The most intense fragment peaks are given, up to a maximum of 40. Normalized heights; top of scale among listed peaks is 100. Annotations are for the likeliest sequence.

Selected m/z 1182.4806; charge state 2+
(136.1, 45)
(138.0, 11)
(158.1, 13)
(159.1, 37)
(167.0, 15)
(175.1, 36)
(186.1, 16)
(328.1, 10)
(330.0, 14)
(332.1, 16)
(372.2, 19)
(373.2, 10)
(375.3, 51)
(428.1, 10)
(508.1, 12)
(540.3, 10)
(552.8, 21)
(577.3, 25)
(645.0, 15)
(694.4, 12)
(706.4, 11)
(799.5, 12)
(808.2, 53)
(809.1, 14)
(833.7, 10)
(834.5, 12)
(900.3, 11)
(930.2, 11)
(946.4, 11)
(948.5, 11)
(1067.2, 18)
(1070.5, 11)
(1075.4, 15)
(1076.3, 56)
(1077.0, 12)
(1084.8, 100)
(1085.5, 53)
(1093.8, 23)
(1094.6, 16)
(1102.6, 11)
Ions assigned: 175.1 y1 | 375.3 y3 | 577.3 y5 | 706.4 y6 | 948.5 y8 | 552.8 y9++ | 186.1 b2 | 372.2 b3 | 645.0 y11-H3PO4++ | 946.4 b16-H3PO4++ | 158.1 a2 or y1-NH3 | 808.2 y13++ or y14-H3PO4++ | 159.1 imm. W
Rank 1: NAWLS[Phospho]PNDS[Phospho]DRELESDLSR (98%)
Chemical formula: C91H144N28O42P2; Calculated mass: 2362.9468 Da; Precursor error: -0.1 ppm; Matched intensity: 37%; Observed mass: 2362.947 Da; Stretches of unproven order: N1-A2, L4-D10, E12-L13, S15-D16, L17-S18

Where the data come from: Taxon: Mus musculus. The instrument in this experiment was Orbitrap Fusion Lumos. Expect fragment mass errors of up to 0.5 m/z.